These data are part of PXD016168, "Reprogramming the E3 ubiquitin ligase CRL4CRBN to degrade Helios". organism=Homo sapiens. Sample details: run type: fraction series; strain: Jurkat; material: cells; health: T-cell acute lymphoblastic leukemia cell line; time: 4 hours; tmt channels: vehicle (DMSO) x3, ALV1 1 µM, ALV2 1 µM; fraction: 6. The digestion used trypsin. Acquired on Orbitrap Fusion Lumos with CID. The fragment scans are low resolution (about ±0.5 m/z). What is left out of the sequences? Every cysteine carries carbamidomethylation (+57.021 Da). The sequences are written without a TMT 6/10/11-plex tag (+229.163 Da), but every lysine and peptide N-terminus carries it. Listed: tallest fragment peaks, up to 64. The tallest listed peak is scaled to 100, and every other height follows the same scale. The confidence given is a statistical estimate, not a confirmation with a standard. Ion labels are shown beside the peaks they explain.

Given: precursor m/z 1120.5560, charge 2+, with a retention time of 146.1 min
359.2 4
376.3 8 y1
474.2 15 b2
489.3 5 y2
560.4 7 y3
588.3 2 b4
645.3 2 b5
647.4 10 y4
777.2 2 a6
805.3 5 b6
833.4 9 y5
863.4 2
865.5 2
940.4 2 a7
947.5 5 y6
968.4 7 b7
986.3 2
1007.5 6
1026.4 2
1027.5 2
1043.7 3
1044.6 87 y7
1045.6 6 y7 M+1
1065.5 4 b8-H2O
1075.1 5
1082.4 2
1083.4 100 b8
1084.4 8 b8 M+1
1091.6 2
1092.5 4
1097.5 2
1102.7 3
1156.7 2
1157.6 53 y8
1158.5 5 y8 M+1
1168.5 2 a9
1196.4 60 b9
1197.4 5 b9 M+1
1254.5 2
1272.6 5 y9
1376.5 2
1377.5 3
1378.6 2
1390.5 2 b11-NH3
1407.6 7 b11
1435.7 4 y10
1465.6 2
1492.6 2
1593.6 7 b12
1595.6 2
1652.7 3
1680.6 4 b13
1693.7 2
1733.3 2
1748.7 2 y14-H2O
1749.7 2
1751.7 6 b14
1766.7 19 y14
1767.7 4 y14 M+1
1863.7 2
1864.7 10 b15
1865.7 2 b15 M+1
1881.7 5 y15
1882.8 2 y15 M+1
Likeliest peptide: EDGGGCYDIPNWSALK [0.99]
PTMs: only the fixed ones | Elemental formula: C93[13C]8H152N22[15N]2O31S | Calculated monoisotopic mass: 2239.0985 Da | From protein: Glycogen debranching enzyme (AGL, P35573) | Measured neutral mass: 2239.097 Da | Stretches of unproven order: none